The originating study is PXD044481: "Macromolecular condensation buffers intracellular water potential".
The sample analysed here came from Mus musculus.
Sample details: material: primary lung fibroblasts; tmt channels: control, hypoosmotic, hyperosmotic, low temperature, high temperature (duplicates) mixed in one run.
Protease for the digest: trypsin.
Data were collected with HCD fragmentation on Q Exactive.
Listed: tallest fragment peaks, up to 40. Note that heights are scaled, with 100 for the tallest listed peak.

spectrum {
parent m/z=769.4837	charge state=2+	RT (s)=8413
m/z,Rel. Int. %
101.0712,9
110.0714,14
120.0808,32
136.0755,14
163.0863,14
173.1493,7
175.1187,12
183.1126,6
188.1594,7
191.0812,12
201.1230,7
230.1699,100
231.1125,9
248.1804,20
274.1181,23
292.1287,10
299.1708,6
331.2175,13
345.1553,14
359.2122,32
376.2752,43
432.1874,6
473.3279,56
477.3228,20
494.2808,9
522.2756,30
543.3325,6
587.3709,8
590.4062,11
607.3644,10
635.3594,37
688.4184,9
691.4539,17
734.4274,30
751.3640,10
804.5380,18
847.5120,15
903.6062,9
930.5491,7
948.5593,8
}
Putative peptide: (tmt)-EYLVLTLTK(tmt) (99%)
Modified residues: a TMT 6/10/11-plex tag on the N-terminus and a TMT 6/10/11-plex tag on K9; Molecular formula: C67[13C]8H126N12[15N]2O19; Theoretical neutral mass: 1536.9533 Da; Precursor mass error: -0.3 ppm; Backbone bonds with an ion: 8 of 8; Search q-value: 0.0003; Residues the ladder does not order: none
Fragment annotation: [(376.2752, "y1"), (477.3228, "y2"), (590.4062, "y3"), (691.4539, "y4"), (804.5380, "y5"), (903.6062, "y6"), (359.2122, "b1"), (522.2756, "b2"), (635.3594, "b3"), (734.4274, "b4"), (847.5120, "b5"), (948.5593, "b6"), (930.5491, "b6-H2O"), (331.2175, "a1"), (494.2808, "a2"), (607.3644, "a3"), (136.0755, "immonium Y"), (230.1699, "cleaved tag")]